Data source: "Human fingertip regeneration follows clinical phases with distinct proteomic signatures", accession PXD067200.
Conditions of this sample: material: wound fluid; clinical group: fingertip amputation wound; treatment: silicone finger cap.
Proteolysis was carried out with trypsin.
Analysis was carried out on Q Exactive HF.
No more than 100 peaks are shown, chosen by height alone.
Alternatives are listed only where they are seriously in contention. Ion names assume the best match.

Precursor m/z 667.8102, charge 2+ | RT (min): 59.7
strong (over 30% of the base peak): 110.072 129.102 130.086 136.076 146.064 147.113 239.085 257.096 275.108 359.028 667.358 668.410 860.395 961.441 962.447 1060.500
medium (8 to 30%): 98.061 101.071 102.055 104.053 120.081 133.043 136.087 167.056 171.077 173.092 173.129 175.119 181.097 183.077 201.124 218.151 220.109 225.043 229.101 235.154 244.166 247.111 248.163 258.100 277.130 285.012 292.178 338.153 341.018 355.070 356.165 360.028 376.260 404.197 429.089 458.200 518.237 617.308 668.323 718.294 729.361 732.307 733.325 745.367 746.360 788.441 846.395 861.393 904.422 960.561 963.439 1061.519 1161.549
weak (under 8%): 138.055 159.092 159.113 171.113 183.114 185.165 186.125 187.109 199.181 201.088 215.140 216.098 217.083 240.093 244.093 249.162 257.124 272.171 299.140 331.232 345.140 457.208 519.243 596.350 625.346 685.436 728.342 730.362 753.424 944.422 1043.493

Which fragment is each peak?
147.11 y1, 244.17 y2, 404.20 y3, 518.24 y4, 617.31 y5, 745.37 y6, 860.40 y7, 961.44 y8, 1060.50 y9, 1161.55 y10, 275.11 b2, 129.10 y1-18, 130.09 y1-17, 728.34 y6-17, 944.42 y8-17, 1043.49 y9-17, 257.10 b2-18, 356.17 b3-18, 457.21 b4-18, 146.06 a1, 247.11 a2, 173.13 internal TV-28, 183.11 internal TV-18, 201.12 internal TV, 216.10 internal DQ-28, 217.08 internal TD, 244.09 internal DQ, 345.14 internal TDQ, 101.07 immonium Q, 104.05 immonium M, 133.04 immonium C(cam), 258.10 b2-18 iso1, 519.24 y4 iso1, 861.39 y7 iso1, 962.45 y8 iso1

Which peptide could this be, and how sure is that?
(+26)-M(ox)TVTDQVNC(cam)PK
P(correct): 85%
Runners-up: none of these, 15%

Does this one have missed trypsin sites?
It has none.